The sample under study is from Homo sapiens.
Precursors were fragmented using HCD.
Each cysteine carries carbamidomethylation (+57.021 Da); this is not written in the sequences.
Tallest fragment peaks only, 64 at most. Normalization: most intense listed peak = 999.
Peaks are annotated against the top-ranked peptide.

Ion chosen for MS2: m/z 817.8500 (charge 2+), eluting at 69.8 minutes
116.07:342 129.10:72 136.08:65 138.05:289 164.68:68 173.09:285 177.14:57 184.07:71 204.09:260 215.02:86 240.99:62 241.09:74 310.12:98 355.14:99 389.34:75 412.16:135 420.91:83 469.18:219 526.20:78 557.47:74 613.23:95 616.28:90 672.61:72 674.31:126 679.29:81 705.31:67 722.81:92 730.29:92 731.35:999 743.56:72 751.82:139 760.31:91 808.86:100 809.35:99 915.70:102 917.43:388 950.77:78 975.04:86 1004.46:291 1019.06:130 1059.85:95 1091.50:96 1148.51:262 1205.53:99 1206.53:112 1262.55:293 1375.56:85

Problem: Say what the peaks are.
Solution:
- y8, 731.35
- y9, 917.43
- y1, 116.07
- y14, 1262.55
- y10, 1004.46
- y2, 173.09
- y12, 1148.51
- b8-H2O, 469.18
- b7-H2O, 412.16
- y7, 674.31
- y13 M+1, 1206.53
- prec-H2O 2+, 808.86
- b6-H2O, 355.14
- y13, 1205.53
- prec-NH3 2+, 809.35
- y11, 1091.50
- b10-H2O, 613.23
- b18-H2O 2+, 722.81
- b19 2+, 760.31
- b17, 1375.56
- b17-H2O 2+, 679.29
- b9-H2O, 526.20
- b4-H2O, 241.09
- b3-H2O, 184.07

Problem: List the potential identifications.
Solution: SGGGGGGGGSSWGGRSNSGP (very high)

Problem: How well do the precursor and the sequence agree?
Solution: The deviation from the calculated m/z of 817.8487 is +1.5 ppm.

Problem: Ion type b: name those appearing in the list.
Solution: b17 and b19.